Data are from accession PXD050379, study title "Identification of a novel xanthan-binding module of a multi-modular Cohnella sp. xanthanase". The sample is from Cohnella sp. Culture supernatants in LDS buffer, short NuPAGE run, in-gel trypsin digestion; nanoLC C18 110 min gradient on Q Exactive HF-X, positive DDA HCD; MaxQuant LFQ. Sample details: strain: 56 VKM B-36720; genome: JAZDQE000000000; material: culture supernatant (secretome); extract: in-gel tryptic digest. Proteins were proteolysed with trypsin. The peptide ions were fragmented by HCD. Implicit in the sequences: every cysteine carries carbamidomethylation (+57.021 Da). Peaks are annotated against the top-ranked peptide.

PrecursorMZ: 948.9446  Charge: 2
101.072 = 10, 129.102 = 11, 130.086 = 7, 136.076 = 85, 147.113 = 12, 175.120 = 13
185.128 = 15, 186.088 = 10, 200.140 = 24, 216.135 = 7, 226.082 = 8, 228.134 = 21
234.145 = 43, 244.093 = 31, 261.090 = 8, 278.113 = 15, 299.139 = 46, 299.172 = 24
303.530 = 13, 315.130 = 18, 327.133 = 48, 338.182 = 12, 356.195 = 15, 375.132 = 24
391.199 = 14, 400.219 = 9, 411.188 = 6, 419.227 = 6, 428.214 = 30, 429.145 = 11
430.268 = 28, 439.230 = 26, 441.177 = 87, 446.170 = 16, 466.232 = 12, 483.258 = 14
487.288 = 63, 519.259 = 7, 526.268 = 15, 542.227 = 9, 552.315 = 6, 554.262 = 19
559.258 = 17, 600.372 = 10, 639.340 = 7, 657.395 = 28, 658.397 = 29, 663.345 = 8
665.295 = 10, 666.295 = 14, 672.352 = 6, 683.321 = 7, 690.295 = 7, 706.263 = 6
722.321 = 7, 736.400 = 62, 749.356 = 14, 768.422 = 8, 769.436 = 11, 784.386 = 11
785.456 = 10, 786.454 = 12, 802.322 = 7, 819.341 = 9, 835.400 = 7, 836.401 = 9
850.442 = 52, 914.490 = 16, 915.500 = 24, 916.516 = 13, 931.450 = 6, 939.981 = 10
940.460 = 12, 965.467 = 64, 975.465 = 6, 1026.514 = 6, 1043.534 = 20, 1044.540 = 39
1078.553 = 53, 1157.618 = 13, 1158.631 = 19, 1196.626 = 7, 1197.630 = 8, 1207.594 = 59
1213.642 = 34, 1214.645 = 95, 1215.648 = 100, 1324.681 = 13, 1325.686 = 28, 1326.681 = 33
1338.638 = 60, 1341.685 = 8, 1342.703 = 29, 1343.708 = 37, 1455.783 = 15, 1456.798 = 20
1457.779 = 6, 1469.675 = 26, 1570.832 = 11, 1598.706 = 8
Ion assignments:
175.120: y1
338.182: y2
439.230: y3
552.315: y4
639.340: y5
736.400: y6
850.442: y7
965.467: y8
1078.553: y9
1207.594: y10
1338.638: y11
1469.675: y12
1598.706: y13
185.128: b2
299.172: b3
428.214: b4
559.258: b5
690.295: b6
819.341: b7
411.188: b4-NH3
542.227: b5-NH3
400.219: a4
315.130: internal ANE
375.132: internal NEM
446.170: internal ANEM
136.076: Y immonium
Best match: IANEMMELDNPSLTYR (confidence 99%)
Modified residues: none
Chemical formula: C80H129N21O28S2
Precursor mass error: -0.6 ppm
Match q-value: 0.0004
Source protein: Phosphoenolpyruvate carboxylase (ppc, A0ABT6TCB8)
Protein positions: 168-183
Another precursor seems to contribute: YYNLQGLEEQGLGPVSK/2 at m/z 947.98, with y1 147.113, y2 234.145, b2 327.133, y4 430.268, b3 441.177, y5 487.288, b4 554.262, y6 600.372, y7 657.395, y8 785.456, y9 914.490, y10 1043.534, y12 1213.642